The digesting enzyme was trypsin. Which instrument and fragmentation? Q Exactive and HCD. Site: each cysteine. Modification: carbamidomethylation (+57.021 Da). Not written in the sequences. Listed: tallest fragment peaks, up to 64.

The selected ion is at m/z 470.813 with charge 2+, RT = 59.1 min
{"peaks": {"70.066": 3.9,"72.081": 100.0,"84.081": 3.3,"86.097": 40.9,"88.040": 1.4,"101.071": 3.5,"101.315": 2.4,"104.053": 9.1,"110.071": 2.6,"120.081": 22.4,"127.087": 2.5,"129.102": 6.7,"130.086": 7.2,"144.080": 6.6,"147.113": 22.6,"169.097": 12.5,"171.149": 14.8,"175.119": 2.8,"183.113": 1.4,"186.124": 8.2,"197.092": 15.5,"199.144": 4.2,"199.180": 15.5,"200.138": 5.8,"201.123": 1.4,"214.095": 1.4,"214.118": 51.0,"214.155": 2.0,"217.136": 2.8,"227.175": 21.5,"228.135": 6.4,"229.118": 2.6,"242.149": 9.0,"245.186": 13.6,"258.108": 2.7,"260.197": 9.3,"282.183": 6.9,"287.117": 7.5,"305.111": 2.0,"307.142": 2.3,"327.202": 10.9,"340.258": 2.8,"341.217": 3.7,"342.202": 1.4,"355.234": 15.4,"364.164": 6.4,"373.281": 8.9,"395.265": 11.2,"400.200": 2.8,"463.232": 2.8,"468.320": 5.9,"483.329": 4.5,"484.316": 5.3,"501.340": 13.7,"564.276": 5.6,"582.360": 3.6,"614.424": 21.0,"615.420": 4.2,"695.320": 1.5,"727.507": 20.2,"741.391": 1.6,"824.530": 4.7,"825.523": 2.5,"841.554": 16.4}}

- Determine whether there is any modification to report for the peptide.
  No, none.

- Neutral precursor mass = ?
  Using (m/z − 1.00728) × 2, the mass is 939.611 Da.

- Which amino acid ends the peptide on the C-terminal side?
  Lysine (K).

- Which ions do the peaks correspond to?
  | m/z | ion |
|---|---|
| 147.11 | y1 |
| 260.20 | y2 |
| 373.28 | y3 |
| 501.34 | y4 |
| 614.42 | y5 |
| 727.51 | y6 |
| 841.55 | y7 |
| 214.12 | b2 |
| 327.20 | b3 |
| 129.10 | y1-H2O |
| 130.09 | y1-NH3 |
| 483.33 | y4-H2O |
| 484.32 | y4-NH3 |
| 824.53 | y7-NH3 |
| 197.09 | b2-NH3 |
| 186.12 | a2 |
| 199.18 | int LL-CO |
| 200.14 | int NL-CO |
| 214.16 | int LQ-CO |
| 227.18 | int LL |
| 228.14 | int NL |
| 242.15 | int LQ |
| 341.22 | int NLL |
| 355.23 | int LLQ |
| 468.32 | int LLQL |
| 72.08 | imm(V) |
| 84.08 | imm(K-NH3) |
| 86.10 | imm(L/I) |
| 101.07 | imm(Q) |

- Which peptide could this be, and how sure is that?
  * VNLLQLIK	near certain, 99%

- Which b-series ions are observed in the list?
  b2 and b3.